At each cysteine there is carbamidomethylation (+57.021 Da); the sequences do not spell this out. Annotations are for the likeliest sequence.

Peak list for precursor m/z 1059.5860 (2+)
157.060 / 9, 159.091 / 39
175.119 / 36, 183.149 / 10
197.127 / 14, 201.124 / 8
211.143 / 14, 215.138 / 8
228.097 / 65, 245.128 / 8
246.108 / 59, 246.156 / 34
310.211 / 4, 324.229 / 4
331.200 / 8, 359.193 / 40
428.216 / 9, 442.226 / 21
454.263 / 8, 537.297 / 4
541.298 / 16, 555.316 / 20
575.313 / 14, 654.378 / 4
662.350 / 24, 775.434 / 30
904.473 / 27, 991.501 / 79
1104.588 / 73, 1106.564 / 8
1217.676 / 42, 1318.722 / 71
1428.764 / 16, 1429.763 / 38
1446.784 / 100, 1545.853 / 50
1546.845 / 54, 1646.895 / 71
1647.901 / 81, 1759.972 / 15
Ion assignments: y1 175.119 | y2 246.156 | y5 575.313 | y6 662.350 | y7 775.434 | y8 904.473 | y9 991.501 | y10 1104.588 | y11 1217.676 | y12 1318.722 | y13 1446.784 | y14 1545.853 | y15 1646.895 | y16 1759.972 | b3 246.108 | b4 359.193 | y13-H2O 1428.764 | y13-NH3 1429.763 | b2-H2O 157.060 | b3-H2O 228.097 | b5-H2O 454.263 | b6-H2O 555.316 | b7-H2O 654.378 | a4 331.200 | internal-LT-H2O 197.127 | internal-TV 201.124 | internal-LT 215.138 | y14 iso1 1546.845 | y15 iso1 1647.901
Rank 1: SSALLTVQTLLSELSSLEAR
Probability correct: 99%
Formula: C91H160N24O33 | Intensity explained: 89% | Bond coverage: 15 of 19 | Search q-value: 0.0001 | Residues whose order the peaks leave open: S1-A3, S16-E18

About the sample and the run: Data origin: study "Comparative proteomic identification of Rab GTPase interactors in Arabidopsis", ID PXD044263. The material is from Arabidopsis thaliana. Conditions of this sample: strain: Col-0; material: roots; treatment: naphthyl acetic acid; dose: 5 µM; time: 3 days after treatment (17 days growth); medium: 0.3x Murashige and Skoog, 1% sucrose, liquid; extract: anti-GFP co-immunoprecipitation of crosslinked microsomes. Enzymatic digestion was performed using trypsin. Acquisition was done on Q Exactive.